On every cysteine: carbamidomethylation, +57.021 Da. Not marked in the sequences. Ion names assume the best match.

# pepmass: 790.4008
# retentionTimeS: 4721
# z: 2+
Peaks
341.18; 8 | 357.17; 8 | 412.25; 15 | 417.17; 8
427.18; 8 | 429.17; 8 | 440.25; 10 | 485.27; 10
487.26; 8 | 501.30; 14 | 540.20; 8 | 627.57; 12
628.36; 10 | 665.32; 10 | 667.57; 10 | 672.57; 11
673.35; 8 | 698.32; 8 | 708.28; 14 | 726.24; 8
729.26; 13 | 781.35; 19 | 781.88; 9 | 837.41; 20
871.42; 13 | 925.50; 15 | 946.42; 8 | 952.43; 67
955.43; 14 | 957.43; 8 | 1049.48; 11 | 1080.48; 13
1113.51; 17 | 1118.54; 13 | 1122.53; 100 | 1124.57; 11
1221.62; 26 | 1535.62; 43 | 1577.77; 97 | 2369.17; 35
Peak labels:
ion	m/z
b4-H2O	341.18
internal GIDA	357.17
b5-H2O	440.25
b7	628.36
y5	665.32
prec-NH3^2	781.88
y7	837.41
y8	952.43
y10	1122.53
y11	1221.62
Proposed peptide: GTISVGIDATDLFDR
P(correct): 90%
Runners-up: none
Modified residues: none | Theoretical neutral mass: 1578.7890 Da | Precursor error: -1.2 ppm | Intensity explained: 36% | Bond coverage: 5 of 14 | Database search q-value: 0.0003 | From protein: DnaJ homolog subfamily C member 11 (DNAJC11, Q2NL21) | Taxon: Bos taurus | Residues the ladder does not order: G1-S4, G6-I7, A9-T10, D11-R15

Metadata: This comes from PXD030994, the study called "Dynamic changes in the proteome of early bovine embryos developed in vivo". Biological source: Bos taurus. Sample details: strain: Holstein (donor dams); material: pooled embryos; setting: developed in vivo; time: blastocyst. The peptides result from digestion with trypsin. Measurements were performed with timsTOF Pro as the instrument.